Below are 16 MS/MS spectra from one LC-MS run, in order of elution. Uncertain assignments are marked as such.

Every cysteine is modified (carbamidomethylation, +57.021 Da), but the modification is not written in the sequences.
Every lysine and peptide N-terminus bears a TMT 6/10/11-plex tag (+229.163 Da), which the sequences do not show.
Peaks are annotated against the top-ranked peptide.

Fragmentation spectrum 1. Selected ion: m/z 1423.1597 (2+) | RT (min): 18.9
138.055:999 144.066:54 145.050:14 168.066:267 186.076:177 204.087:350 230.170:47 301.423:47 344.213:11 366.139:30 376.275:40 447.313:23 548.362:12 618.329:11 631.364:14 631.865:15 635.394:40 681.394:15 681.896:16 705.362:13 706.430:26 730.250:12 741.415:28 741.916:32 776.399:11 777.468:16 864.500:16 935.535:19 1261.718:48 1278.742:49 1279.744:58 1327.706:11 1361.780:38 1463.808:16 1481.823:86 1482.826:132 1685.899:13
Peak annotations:
m/z 376.275: y1 +K
m/z 447.313: y2 +A
m/z 548.362: y3 +T
m/z 635.394: y4 +S
m/z 706.430: y5 +A
m/z 777.468: y6 +A
m/z 864.500: y7 +S
m/z 935.535: y8 +A
m/z 344.213: b1 +N
m/z 138.055: HexNAc fragment oxonium
m/z 144.066: HexNAc fragment oxonium
m/z 168.066: HexNAc-2H2O oxonium
m/z 186.076: HexNAc-H2O oxonium
m/z 204.087: HexNAc oxonium
m/z 366.139: HexHexNAc oxonium
m/z 741.415: Y1++
m/z 1278.742: Y0
m/z 1481.823: Y1
m/z 230.170: tag ion
m/z 741.916: Y1++ M+1
m/z 1279.744: Y0 M+1
m/z 1482.826: Y1 M+1
Suggested sequence: NASAASTAK plus an N-glycan near 1566 Da; its composition is open, taking the precursor as the M+1 isotope peak, 0.90
Neutral mass: 2844.305 Da

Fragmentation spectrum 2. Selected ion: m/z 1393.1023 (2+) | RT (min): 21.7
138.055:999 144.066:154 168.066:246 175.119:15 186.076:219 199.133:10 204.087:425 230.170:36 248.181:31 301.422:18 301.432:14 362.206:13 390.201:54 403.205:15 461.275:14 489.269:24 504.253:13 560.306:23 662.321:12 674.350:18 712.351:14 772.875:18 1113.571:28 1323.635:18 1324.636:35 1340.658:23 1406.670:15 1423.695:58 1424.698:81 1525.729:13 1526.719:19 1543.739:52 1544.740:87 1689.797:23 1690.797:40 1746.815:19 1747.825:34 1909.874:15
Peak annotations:
m/z 175.119: y1 +R
m/z 403.205: y4 +GNG
m/z 504.253: y5 +T
m/z 390.201: b1 +C
m/z 489.269: b2 +V
m/z 560.306: b3 +A
m/z 674.350: b4 +N
m/z 362.206: a1
m/z 461.275: a2
m/z 138.055: HexNAc fragment oxonium
m/z 144.066: HexNAc fragment oxonium
m/z 168.066: HexNAc-2H2O oxonium
m/z 186.076: HexNAc-H2O oxonium
m/z 204.087: HexNAc oxonium
m/z 1340.658: Y0
m/z 1543.739: Y1
m/z 1689.797: Y1+Fuc
m/z 1746.815: Y2
m/z 230.170: tag ion
m/z 1544.740: Y1 M+1
m/z 1690.797: Y1+Fuc M+1
m/z 1747.825: Y2 M+1
Suggested sequence: CVAN[Glycan:HexNAc4Hex3Fuc1]YTGNGR, 0.90
Molecular formula: C108[13C]4H182N21[15N]O57S | Precursor mass error: +2.0 ppm | Neutral mass: 2784.190 Da

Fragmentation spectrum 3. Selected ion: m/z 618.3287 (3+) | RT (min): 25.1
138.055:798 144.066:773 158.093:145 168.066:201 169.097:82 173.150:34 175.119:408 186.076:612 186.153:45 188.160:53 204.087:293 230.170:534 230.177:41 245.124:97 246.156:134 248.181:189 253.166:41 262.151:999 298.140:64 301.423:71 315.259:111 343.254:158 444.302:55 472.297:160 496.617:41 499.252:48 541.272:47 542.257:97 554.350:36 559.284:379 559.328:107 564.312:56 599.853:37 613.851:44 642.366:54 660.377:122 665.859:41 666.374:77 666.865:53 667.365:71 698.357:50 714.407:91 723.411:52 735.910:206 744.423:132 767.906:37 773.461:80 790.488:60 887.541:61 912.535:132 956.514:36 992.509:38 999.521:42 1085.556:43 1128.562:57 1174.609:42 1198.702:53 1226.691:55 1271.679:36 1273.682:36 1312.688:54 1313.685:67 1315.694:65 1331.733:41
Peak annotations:
m/z 175.119: y1 +R
m/z 262.151: y2 +S
m/z 559.284: y5 +PAE
m/z 343.254: b1 +L
m/z 472.297: b2 +E
m/z 559.328: b3 +S
m/z 660.377: b4 +T
m/z 773.461: b5 +L
m/z 1226.691: b9
m/z 613.851: b9++
m/z 158.093: y1-NH3
m/z 245.124: y2-NH3
m/z 541.272: y5-H2O
m/z 542.257: y5-NH3
m/z 698.357: y6-NH3
m/z 999.521: y9-NH3
m/z 1128.562: y10-NH3
m/z 642.366: b4-H2O
m/z 912.535: b6-NH3
m/z 315.259: a1
m/z 444.302: a2
m/z 1198.702: a9
m/z 138.055: HexNAc fragment oxonium
m/z 144.066: HexNAc fragment oxonium
m/z 168.066: HexNAc-2H2O oxonium
m/z 186.076: HexNAc-H2O oxonium
m/z 204.087: HexNAc oxonium
m/z 496.617: Y0+++
m/z 564.312: Y1+++
m/z 744.423: Y0++
m/z 169.097: int. PA
m/z 298.140: int. PAE
m/z 230.170: tag ion
Suggested sequence: LESTLRPAESR with O-linked sugar of composition HexNAc1Hex1 (+365.132 Da) (unlocalised), 0.90
Neutral mass: 1851.964 Da

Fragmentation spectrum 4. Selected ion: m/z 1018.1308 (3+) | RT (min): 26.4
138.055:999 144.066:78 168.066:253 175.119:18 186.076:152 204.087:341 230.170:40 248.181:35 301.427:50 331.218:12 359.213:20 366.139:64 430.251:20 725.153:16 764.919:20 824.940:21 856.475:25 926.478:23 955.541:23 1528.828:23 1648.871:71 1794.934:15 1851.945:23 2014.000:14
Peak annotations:
m/z 175.119: y1 +R
m/z 359.213: b1 +E
m/z 430.251: b2 +A
m/z 856.475: b6
m/z 955.541: b7 +V
m/z 331.218: a1
m/z 138.055: HexNAc fragment oxonium
m/z 144.066: HexNAc fragment oxonium
m/z 168.066: HexNAc-2H2O oxonium
m/z 186.076: HexNAc-H2O oxonium
m/z 204.087: HexNAc oxonium
m/z 366.139: HexHexNAc oxonium
m/z 824.940: Y1++
m/z 926.478: Y2++
m/z 1648.871: Y1
m/z 1794.934: Y1+Fuc
m/z 1851.945: Y2
m/z 2014.000: Y3
m/z 230.170: tag ion
Suggested sequence: EALNQAVN[Glycan:HexNAc4Hex4Fuc1]TTR, 0.90
Molecular formula: C119[13C]4H207N22[15N]O65 | Precursor mass error: +0.1 ppm | Neutral mass: 3051.371 Da

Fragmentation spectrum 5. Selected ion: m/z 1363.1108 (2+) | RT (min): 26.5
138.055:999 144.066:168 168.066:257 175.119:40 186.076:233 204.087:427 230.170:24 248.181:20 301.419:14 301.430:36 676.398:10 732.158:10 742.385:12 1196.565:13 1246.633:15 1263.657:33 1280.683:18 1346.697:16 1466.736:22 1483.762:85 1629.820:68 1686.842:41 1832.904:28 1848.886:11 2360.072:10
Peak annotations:
m/z 175.119: y1 +R
m/z 676.398: y6
m/z 138.055: HexNAc fragment oxonium
m/z 144.066: HexNAc fragment oxonium
m/z 168.066: HexNAc-2H2O oxonium
m/z 186.076: HexNAc-H2O oxonium
m/z 204.087: HexNAc oxonium
m/z 742.385: Y1++
m/z 1280.683: Y0
m/z 1483.762: Y1
m/z 1629.820: Y1+Fuc
m/z 1686.842: Y2
m/z 1832.904: Y2+Fuc
m/z 1848.886: Y3
m/z 230.170: tag ion
Suggested sequence: TCN[Glycan:HexNAc4Hex3Fuc1]SSLTLR, 0.90
Molecular formula: C105[13C]4H186N19[15N]O57S | Precursor mass error: -0.9 ppm | Neutral mass: 2724.207 Da

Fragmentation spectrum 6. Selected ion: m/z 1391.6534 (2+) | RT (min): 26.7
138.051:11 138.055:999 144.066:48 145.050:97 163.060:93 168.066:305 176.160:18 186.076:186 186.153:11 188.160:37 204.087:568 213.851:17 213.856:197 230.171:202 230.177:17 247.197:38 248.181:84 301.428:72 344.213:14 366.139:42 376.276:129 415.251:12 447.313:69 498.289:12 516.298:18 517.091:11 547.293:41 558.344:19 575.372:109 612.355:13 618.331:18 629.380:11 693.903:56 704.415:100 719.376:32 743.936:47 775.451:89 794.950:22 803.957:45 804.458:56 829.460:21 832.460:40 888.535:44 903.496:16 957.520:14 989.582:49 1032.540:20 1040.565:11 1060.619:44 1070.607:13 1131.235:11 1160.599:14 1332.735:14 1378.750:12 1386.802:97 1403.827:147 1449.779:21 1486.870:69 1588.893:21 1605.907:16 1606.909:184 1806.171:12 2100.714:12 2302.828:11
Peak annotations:
m/z 376.276: y1 +K
m/z 447.313: y2 +A
m/z 575.372: y3 +Q
m/z 704.415: y4 +E
m/z 775.451: y5 +A
m/z 888.535: y6 +L
m/z 989.582: y7 +T
m/z 1060.619: y8 +A
m/z 344.213: b1 +N
m/z 415.251: b2 +A
m/z 516.298: b3 +T
m/z 629.380: b4 +L
m/z 829.460: b6 +AE
m/z 957.520: b7 +Q
m/z 558.344: y3-NH3
m/z 498.289: b3-H2O
m/z 612.355: b4-NH3
m/z 138.055: HexNAc fragment oxonium
m/z 144.066: HexNAc fragment oxonium
m/z 168.066: HexNAc-2H2O oxonium
m/z 186.076: HexNAc-H2O oxonium
m/z 204.087: HexNAc oxonium
m/z 366.139: HexHexNAc oxonium
m/z 803.957: Y1++
m/z 1403.827: Y0
m/z 1606.909: Y1
m/z 230.171: tag ion
m/z 804.458: Y1++ M+1
Suggested sequence: N[Glycan:HexNAc2Hex6]ATLAEQAK, 0.90
Molecular formula: C107[13C]8H194N16[15N]2O59 | Precursor mass error: -0.7 ppm | Neutral mass: 2781.292 Da

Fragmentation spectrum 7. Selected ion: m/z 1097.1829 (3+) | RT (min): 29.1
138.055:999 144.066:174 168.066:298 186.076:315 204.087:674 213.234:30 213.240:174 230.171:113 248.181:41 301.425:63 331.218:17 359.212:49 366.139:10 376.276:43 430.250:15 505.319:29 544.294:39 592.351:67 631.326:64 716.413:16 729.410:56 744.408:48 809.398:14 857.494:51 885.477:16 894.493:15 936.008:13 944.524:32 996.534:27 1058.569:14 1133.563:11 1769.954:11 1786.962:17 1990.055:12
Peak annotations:
m/z 376.276: y1 +K
m/z 505.319: y2 +E
m/z 592.351: y3 +S
m/z 729.410: y4 +H
m/z 359.212: b1 +E
m/z 430.250: b2 +A
m/z 544.294: b3 +N
m/z 631.326: b4 +S
m/z 744.408: b5 +L
m/z 857.494: b6 +L
m/z 944.524: b7 +S
m/z 1058.569: b8 +N
m/z 331.218: a1
m/z 716.413: a5
m/z 138.055: HexNAc fragment oxonium
m/z 144.066: HexNAc fragment oxonium
m/z 168.066: HexNAc-2H2O oxonium
m/z 186.076: HexNAc-H2O oxonium
m/z 204.087: HexNAc oxonium
m/z 366.139: HexHexNAc oxonium
m/z 1786.962: Y0
m/z 1990.055: Y1
m/z 230.171: tag ion
Suggested sequence: EANSLLSN[Glycan:HexNAc5Hex3]HSEK picked at isotope +1, 0.90
Molecular formula: C128[13C]8H224N24[15N]2O66 | Neutral mass: 3288.527 Da (M+1 peak)

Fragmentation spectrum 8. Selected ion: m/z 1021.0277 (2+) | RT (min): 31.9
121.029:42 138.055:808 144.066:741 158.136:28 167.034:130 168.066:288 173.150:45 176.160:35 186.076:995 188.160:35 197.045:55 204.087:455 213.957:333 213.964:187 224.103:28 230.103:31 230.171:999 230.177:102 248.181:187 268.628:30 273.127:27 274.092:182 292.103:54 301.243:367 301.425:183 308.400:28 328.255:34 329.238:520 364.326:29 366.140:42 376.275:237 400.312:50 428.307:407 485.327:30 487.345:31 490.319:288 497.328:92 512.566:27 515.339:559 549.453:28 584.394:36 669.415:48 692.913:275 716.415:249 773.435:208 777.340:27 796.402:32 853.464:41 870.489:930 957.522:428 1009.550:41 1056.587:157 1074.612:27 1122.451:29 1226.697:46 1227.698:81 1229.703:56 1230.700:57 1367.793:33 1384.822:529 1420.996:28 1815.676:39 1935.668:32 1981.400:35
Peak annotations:
m/z 376.275: y1 +K
m/z 490.319: y2 +N
m/z 716.415: y4 +PE
m/z 773.435: y5 +G
m/z 870.489: y6 +P
m/z 957.522: y7 +S
m/z 1056.587: y8 +V
m/z 329.238: b1 +V
m/z 428.307: b2 +V
m/z 515.339: b3 +S
m/z 669.415: b5 +PG
m/z 1009.550: b8 +PEN
m/z 853.464: y6-NH3
m/z 497.328: b3-H2O
m/z 301.243: a1
m/z 400.312: a2
m/z 487.345: a3
m/z 138.055: HexNAc fragment oxonium
m/z 144.066: HexNAc fragment oxonium
m/z 168.066: HexNAc-2H2O oxonium
m/z 186.076: HexNAc-H2O oxonium
m/z 204.087: HexNAc oxonium
m/z 274.092: NeuAc-H2O oxonium
m/z 292.103: NeuAc oxonium
m/z 366.140: HexHexNAc oxonium
m/z 692.913: Y0++
m/z 1384.822: Y0
m/z 230.171: tag ion
Suggested sequence: VVS[Glycan:O-HexNAc1Hex1NeuAc1]PGPENK, 0.90
Molecular formula: C81[13C]8H147N15[15N]2O36 | Precursor mass error: +0.2 ppm | Neutral mass: 2040.041 Da

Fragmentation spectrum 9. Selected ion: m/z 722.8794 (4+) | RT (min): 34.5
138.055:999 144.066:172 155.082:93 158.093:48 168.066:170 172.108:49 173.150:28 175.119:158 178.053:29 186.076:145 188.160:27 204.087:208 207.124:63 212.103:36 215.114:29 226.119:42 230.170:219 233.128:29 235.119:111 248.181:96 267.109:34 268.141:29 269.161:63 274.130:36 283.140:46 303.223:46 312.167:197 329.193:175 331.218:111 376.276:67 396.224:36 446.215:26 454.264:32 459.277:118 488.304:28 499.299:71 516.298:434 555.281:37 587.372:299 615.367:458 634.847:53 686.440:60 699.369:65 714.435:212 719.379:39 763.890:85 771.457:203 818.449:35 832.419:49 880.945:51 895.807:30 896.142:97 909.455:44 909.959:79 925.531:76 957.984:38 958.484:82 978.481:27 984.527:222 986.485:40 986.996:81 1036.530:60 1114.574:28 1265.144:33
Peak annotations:
m/z 175.119: y1 +R
m/z 329.193: y3 +PG
m/z 499.299: y5 +GL
m/z 984.527: y9
m/z 634.847: y11++ +QR
m/z 699.369: y12++ +E
m/z 763.890: y13++ +E
m/z 832.419: y14++ +H
m/z 555.281: y14+++
m/z 880.945: y15++ +P
m/z 909.455: y16++ +G
m/z 957.984: y17++ +P
m/z 986.485: y18++ +G
m/z 331.218: b1 +T
m/z 459.277: b2 +Q
m/z 516.298: b3 +G
m/z 615.367: b4 +V
m/z 714.435: b5 +V
m/z 771.457: b6 +G
m/z 925.531: b8 +PG
m/z 158.093: y1-NH3
m/z 215.114: y2-NH3
m/z 312.167: y3-NH3
m/z 303.223: a1
m/z 488.304: a3
m/z 587.372: a4
m/z 686.440: a5
m/z 138.055: HexNAc fragment oxonium
m/z 144.066: HexNAc fragment oxonium
m/z 168.066: HexNAc-2H2O oxonium
m/z 186.076: HexNAc-H2O oxonium
m/z 204.087: HexNAc oxonium
m/z 895.807: Y0+++
m/z 155.082: int. GP
m/z 207.124: int. PH-CO
m/z 212.103: int. GPG
m/z 226.119: int. PQ
m/z 235.119: int. PH
m/z 267.109: int. HE
m/z 283.140: int. PQG
m/z 396.224: int. PQGL
m/z 230.170: tag ion
m/z 909.959: y16++ M+1
m/z 958.484: y17++ M+1
m/z 986.996: y18++ M+1
Suggested sequence: T[Glycan:O-HexNAc1]QGVVGPGPHEEQRPYPQGLPGR, 0.90
Molecular formula: C123[13C]4H199N36[15N]O40 | Precursor mass error: +3.6 ppm | Neutral mass: 2887.488 Da

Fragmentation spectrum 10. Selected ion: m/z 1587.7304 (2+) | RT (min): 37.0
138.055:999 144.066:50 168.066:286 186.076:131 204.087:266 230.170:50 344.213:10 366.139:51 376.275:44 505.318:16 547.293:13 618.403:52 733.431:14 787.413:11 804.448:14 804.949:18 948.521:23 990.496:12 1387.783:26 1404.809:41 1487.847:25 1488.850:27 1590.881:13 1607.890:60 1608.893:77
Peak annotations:
m/z 376.275: y1 +K
m/z 505.318: y2 +E
m/z 618.403: y3 +L
m/z 733.431: y4 +D
m/z 948.521: y6 +SQ
m/z 344.213: b1 +N
m/z 787.413: b5
m/z 138.055: HexNAc fragment oxonium
m/z 144.066: HexNAc fragment oxonium
m/z 168.066: HexNAc-2H2O oxonium
m/z 186.076: HexNAc-H2O oxonium
m/z 204.087: HexNAc oxonium
m/z 366.139: HexHexNAc oxonium
m/z 804.448: Y1++
m/z 1404.809: Y0
m/z 1607.890: Y1
m/z 230.170: tag ion
m/z 804.949: Y1++ M+1
m/z 1608.893: Y1 M+1
Suggested sequence: NISQDLEK carrying about 1769 Da of N-glycan of unsettled composition, taking the precursor as the M+1 isotope peak, 0.90
Neutral mass: 3173.446 Da

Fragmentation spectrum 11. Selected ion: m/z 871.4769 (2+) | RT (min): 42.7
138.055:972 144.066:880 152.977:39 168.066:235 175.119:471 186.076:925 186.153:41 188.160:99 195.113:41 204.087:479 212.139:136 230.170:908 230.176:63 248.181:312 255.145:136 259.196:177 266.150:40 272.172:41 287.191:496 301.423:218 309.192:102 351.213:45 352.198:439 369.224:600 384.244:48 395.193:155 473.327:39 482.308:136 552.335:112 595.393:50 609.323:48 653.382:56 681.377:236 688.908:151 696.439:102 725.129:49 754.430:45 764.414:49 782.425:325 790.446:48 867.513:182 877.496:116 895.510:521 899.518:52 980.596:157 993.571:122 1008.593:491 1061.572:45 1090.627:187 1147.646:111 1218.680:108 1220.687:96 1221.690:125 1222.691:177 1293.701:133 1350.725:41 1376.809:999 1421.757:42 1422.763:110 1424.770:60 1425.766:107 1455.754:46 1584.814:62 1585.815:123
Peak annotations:
m/z 175.119: y1 +R
m/z 272.172: y2 +P
m/z 369.224: y3 +P
m/z 482.308: y4 +L
m/z 595.393: y5 +L
m/z 696.439: y6 +T
m/z 993.571: y9 +PAE
m/z 1090.627: y10 +P
m/z 287.191: b1 +G
m/z 384.244: b2 +P
m/z 552.335: b4 +PA
m/z 681.377: b5 +E
m/z 782.425: b6 +T
m/z 895.510: b7 +L
m/z 1008.593: b8 +L
m/z 255.145: y2-NH3
m/z 351.213: y3-H2O
m/z 352.198: y3-NH3
m/z 764.414: b6-H2O
m/z 877.496: b7-H2O
m/z 259.196: a1
m/z 653.382: a5
m/z 754.430: a6
m/z 867.513: a7
m/z 980.596: a8
m/z 138.055: HexNAc fragment oxonium
m/z 144.066: HexNAc fragment oxonium
m/z 168.066: HexNAc-2H2O oxonium
m/z 186.076: HexNAc-H2O oxonium
m/z 204.087: HexNAc oxonium
m/z 688.908: Y0++
m/z 790.446: Y1++
m/z 1376.809: Y0
m/z 195.113: int. PP
m/z 266.150: int. PPA
m/z 395.193: int. PPAE
m/z 609.323: int. PPAETL
m/z 230.170: tag ion
Suggested sequence: GPPAET[Glycan:O-HexNAc1Hex1]LLPPR, 0.90
Molecular formula: C74[13C]4H129N16[15N]O27 | Precursor mass error: +2.5 ppm | Neutral mass: 1740.939 Da

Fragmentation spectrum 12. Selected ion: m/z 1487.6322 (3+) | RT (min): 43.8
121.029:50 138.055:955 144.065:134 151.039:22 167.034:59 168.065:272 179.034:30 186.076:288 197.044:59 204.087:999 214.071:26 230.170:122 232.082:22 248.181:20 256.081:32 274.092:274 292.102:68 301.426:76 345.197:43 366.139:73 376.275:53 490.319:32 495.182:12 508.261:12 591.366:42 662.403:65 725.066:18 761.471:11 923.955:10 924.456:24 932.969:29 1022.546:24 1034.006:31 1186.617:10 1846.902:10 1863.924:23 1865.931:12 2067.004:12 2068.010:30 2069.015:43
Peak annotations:
m/z 376.275: y1 +K
m/z 490.319: y2 +N
m/z 591.366: y3 +T
m/z 662.403: y4 +A
m/z 761.471: y5 +V
m/z 1022.546: y7 +TC
m/z 345.197: b1 +D
m/z 508.261: b2 +Y
m/z 138.055: HexNAc fragment oxonium
m/z 144.065: HexNAc fragment oxonium
m/z 168.065: HexNAc-2H2O oxonium
m/z 186.076: HexNAc-H2O oxonium
m/z 204.087: HexNAc oxonium
m/z 274.092: NeuAc-H2O oxonium
m/z 292.102: NeuAc oxonium
m/z 366.139: HexHexNAc oxonium
m/z 1034.006: Y1++
m/z 1863.924: Y0
m/z 2067.004: Y1
m/z 230.170: tag ion
Suggested sequence: DYGNYTCVATNK with an N-glycan of about 2596 Da, composition not settled, taking the precursor as the M+1 isotope peak, 0.90
Neutral mass: 4459.875 Da

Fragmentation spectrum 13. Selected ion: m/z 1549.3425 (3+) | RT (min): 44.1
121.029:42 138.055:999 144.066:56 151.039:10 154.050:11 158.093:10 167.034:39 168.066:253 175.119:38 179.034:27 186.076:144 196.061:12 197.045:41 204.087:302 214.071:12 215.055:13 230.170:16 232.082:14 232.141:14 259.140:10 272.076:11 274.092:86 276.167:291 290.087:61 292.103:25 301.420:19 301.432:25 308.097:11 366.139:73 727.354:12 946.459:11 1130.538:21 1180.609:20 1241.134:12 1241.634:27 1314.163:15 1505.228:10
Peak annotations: none
Suggested sequence: none found
Neutral mass: 4645.006 Da

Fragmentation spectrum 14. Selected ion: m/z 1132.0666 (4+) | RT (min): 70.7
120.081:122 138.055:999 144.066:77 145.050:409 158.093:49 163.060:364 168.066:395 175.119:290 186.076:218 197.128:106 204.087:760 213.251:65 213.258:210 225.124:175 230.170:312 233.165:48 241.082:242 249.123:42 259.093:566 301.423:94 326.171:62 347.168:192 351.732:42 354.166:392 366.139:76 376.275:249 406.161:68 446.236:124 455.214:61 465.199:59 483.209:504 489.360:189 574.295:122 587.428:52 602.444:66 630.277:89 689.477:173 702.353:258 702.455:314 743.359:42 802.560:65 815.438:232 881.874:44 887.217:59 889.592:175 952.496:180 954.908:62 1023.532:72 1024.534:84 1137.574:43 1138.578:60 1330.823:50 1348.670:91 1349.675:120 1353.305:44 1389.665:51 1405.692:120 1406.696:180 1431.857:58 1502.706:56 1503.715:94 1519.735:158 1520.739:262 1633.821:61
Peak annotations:
m/z 376.275: y1 +K
m/z 489.360: y2 +L
m/z 602.444: y3 +I
m/z 689.477: y4 +S
m/z 802.560: y5 +L
m/z 889.592: y6 +S
m/z 587.428: b1 +K
m/z 702.455: b2 +D
m/z 351.732: b2++
m/z 138.055: HexNAc fragment oxonium
m/z 144.066: HexNAc fragment oxonium
m/z 168.066: HexNAc-2H2O oxonium
m/z 186.076: HexNAc-H2O oxonium
m/z 204.087: HexNAc oxonium
m/z 366.139: HexHexNAc oxonium
m/z 887.217: Y0+++
m/z 954.908: Y1+++
m/z 1431.857: Y1++
m/z 230.170: tag ion
Suggested sequence: KDSPWKQN[Glycan:HexNAc2Hex9]VSLSILK picked at isotope +1, 0.90
Molecular formula: C181[13C]16H327N27[15N]4O86 | Neutral mass: 4524.237 Da (M+1 peak)

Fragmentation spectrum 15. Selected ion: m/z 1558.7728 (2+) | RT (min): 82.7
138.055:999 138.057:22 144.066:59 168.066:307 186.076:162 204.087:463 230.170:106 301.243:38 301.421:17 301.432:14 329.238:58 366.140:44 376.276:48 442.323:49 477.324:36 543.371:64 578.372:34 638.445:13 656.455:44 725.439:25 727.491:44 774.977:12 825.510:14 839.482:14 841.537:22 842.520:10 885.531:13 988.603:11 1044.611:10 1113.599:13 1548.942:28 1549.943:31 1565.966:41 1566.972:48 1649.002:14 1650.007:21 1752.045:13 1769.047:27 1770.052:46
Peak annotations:
m/z 376.276: y1 +K
m/z 477.324: y2 +T
m/z 578.372: y3 +T
m/z 725.439: y4 +F
m/z 839.482: y5 +N
m/z 329.238: b1 +V
m/z 442.323: b2 +L
m/z 543.371: b3 +T
m/z 656.455: b4 +L
m/z 727.491: b5 +A
m/z 841.537: b6 +N
m/z 988.603: b7 +F
m/z 638.445: b4-H2O
m/z 301.243: a1
m/z 138.055: HexNAc fragment oxonium
m/z 144.066: HexNAc fragment oxonium
m/z 168.066: HexNAc-2H2O oxonium
m/z 186.076: HexNAc-H2O oxonium
m/z 204.087: HexNAc oxonium
m/z 366.140: HexHexNAc oxonium
m/z 1565.966: Y0
m/z 1769.047: Y1
m/z 230.170: tag ion
m/z 1566.972: Y0 M+1
m/z 1770.052: Y1 M+1
Suggested sequence: VLTLANFTTK, glycosylated (about 1550 Da of glycan, composition uncertain), taking the precursor as the M+1 isotope peak, 0.90
Neutral mass: 3115.531 Da

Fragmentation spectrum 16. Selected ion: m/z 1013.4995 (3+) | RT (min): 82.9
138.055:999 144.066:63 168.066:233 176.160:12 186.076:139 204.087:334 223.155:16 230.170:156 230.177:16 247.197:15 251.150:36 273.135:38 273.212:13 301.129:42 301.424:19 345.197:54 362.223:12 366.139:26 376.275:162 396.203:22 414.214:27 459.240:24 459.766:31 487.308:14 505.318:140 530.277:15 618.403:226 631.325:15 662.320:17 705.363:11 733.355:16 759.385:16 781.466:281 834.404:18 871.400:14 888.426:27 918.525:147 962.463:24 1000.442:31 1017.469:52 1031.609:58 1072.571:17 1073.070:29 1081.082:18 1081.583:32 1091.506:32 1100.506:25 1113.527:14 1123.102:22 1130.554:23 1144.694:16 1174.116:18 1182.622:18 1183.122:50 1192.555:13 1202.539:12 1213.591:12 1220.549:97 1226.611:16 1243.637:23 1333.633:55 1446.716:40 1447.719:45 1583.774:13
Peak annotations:
m/z 376.275: y1 +K
m/z 505.318: y2 +E
m/z 618.403: y3 +L
m/z 781.466: y4 +Y
m/z 918.525: y5 +H
m/z 459.766: y5++
m/z 1031.609: y6 +L
m/z 1144.694: y7 +I
m/z 345.197: b1 +D
m/z 459.240: b2 +N
m/z 530.277: b3 +A
m/z 631.325: b4 +T
m/z 759.385: b5 +Q
m/z 888.426: b6 +E
m/z 1017.469: b7 +E
m/z 1130.554: b8 +I
m/z 1243.637: b9 +L
m/z 487.308: y2-H2O
m/z 871.400: b6-NH3
m/z 1000.442: b7-NH3
m/z 1113.527: b8-NH3
m/z 1226.611: b9-NH3
m/z 138.055: HexNAc fragment oxonium
m/z 144.066: HexNAc fragment oxonium
m/z 168.066: HexNAc-2H2O oxonium
m/z 186.076: HexNAc-H2O oxonium
m/z 204.087: HexNAc oxonium
m/z 366.139: HexHexNAc oxonium
m/z 1081.082: Y0++
m/z 1182.622: Y1++
m/z 223.155: int. LH-CO
m/z 251.150: int. LH
m/z 273.135: int. HY-CO
m/z 301.129: int. HY
m/z 414.214: int. LHY
m/z 230.170: tag ion
m/z 1081.583: Y0++ M+1
m/z 1183.122: Y1++ M+1
Suggested sequence: DNATQEEILHYLEK with an N-glycan of about 876 Da, composition not settled, taking the precursor as the M+1 isotope peak, 0.90
Neutral mass: 3037.477 Da

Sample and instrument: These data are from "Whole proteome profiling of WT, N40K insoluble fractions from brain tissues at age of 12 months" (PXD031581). Material from Mus musculus was analysed. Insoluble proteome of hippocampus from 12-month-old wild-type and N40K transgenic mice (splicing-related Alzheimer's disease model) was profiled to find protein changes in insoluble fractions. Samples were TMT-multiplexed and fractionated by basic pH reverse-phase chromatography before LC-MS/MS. Experimental condition: run type: fraction series; material: hippocampus; time: 12 months of age; extract: RIPA-insoluble fraction (8 M urea, 2% SDS); tmt mix: wild type and N40K transgenic; fraction: 33. Proteins were proteolysed with trypsin. How were the spectra acquired? On Q Exactive HF, using HCD.